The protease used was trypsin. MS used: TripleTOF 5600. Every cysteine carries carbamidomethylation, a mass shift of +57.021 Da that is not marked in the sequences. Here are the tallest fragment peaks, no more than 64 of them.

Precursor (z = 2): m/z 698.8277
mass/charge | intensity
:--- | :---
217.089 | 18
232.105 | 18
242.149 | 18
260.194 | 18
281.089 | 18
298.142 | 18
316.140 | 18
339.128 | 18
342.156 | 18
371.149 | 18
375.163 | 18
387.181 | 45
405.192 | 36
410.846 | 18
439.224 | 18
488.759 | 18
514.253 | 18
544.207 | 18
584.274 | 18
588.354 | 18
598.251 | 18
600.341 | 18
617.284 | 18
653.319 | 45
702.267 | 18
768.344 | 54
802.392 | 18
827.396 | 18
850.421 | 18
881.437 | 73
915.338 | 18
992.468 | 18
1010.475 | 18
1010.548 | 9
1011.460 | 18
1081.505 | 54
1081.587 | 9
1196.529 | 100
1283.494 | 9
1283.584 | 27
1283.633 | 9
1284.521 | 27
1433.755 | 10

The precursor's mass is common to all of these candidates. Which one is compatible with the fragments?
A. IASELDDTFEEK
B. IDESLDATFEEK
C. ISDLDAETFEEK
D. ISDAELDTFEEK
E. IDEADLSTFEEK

Answer: D, ISDAELDTFEEK.

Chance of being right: 99%
Peak assignments:
* 405.192 = y3
* 653.319 = y5
* 768.344 = y6
* 881.437 = y7
* 1010.475 = y8
* 1081.505 = y9
* 1196.529 = y10
* 1283.584 = y11
* 387.181 = b4
* 992.468 = b9
* 298.142 = b3-H2O
* 827.396 = b8-H2O